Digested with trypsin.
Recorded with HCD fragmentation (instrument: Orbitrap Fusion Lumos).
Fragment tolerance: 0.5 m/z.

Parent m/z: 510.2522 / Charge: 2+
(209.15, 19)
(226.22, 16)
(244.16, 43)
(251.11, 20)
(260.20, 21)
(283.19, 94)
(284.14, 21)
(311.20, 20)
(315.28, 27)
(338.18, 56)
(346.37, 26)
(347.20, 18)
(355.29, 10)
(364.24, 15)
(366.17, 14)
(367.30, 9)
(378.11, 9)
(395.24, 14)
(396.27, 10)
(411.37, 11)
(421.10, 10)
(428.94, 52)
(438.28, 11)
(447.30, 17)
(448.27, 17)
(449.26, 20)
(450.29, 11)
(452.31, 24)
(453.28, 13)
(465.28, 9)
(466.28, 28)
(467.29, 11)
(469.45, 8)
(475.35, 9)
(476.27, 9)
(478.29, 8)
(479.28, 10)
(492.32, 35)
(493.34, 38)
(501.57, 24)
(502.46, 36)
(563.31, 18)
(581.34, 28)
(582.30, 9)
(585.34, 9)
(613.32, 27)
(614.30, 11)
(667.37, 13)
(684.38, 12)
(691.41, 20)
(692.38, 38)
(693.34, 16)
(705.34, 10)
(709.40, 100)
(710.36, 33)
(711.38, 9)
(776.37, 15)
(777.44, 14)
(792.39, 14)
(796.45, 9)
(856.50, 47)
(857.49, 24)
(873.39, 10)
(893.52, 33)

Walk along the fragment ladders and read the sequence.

Charge 2+ and m/z 510.2522 put the neutral mass of the precursor at 1018.490 Da.

We read the y series from the C-terminus, starting from water plus a proton (19.018):
y2 244.16: +225.14 = a gap that could be K/Q + P
y3 315.28: +71.12 = A
y4 452.31: +137.03 = H
y5 581.34: +129.03 = E
y6 709.40: +128.06 = K/Q
y7 856.50: +147.10 = F
From the end of the y ladder to the whole peptide (MH+): 163.00 = Y

b-ion series, N-terminus onward, starting at 1.007 (a proton):
b2 311.20: +310.19 = a gap that could be F + Y, or M(+15.99) + Y
b? 705.34: +394.14 = a gap that this step does not resolve
b? 776.37: +71.03 = A
b? 873.39: +97.02 = P
MH+ less water exceeds the last b ion by 128.10, corresponding to K/Q

Matched peptide: YFQEHAPK. Calculated mass: 1018.487 Da. Note that the steps do not separate K from Q.

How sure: confident
Peak labels:
* 244.16 = y2 +PK
* 315.28 = y3 +A
* 452.31 = y4 +H
* 581.34 = y5 +E
* 709.40 = y6 +Q
* 355.29 = y6^2+
* 856.50 = y7 +F
* 428.94 = y7^2+
* 311.20 = b2 +YF
* 705.34 = b5 +QEH
* 776.37 = b6 +A
* 873.39 = b7 +P
* 226.22 = y2-18
* 563.31 = y5-18
* 691.41 = y6-18
* 692.38 = y6-17
* 283.19 = a2
* 501.57 = precursor-18^2+
* 582.30 = y5 13C
* 693.34 = y6-17 13C
* 710.36 = y6 13C
* 857.49 = y7 13C